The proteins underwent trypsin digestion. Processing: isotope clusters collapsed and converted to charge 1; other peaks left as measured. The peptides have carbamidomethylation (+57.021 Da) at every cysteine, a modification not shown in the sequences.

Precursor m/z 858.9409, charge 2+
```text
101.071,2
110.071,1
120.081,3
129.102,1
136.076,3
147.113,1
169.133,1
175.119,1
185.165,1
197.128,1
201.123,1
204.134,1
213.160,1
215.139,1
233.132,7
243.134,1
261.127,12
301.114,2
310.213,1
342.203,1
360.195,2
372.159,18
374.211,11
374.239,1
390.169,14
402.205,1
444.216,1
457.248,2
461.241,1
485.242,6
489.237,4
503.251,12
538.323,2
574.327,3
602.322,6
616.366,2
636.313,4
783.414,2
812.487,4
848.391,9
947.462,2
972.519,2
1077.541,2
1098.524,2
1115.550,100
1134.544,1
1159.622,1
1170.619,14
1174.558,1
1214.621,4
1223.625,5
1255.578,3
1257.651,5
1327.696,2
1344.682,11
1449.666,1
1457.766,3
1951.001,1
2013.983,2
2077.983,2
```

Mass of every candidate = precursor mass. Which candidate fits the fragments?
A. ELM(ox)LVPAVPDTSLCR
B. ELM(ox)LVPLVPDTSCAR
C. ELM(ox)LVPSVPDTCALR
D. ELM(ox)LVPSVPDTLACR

A

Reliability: 90%
Peak labels:
| m/z | ion |
|---|---|
| 169.133 | internal VP-CO |
| 175.119 | y1+ |
| 185.165 | internal LV-CO |
| 197.128 | internal VP |
| 201.123 | internal SL |
| 213.160 | internal LV |
| 215.139 | a2+ |
| 233.132 | internal LM(ox)-CO |
| 243.134 | b2+ |
| 261.127 | internal LM(ox) |
| 310.213 | internal LVP |
| 360.195 | internal M(ox)LV |
| 372.159 | b3-H2O+ |
| 374.211 | internal LM(ox)L |
| 390.169 | b3+ |
| 457.248 | internal M(ox)LVP |
| 485.242 | b4-H2O+ |
| 503.251 | b4+ |
| 538.323 | b5-CH4SO+ |
| 574.327 | a5+ |
| 602.322 | b5+ |
| 636.313 | y5+ |
| 848.391 | y7+ |
| 947.462 | y8+ |
| 1098.524 | y10-NH3+ |
| 1115.550 | y10+ |
| 1214.621 | y11+ |
| 1327.696 | y12+ |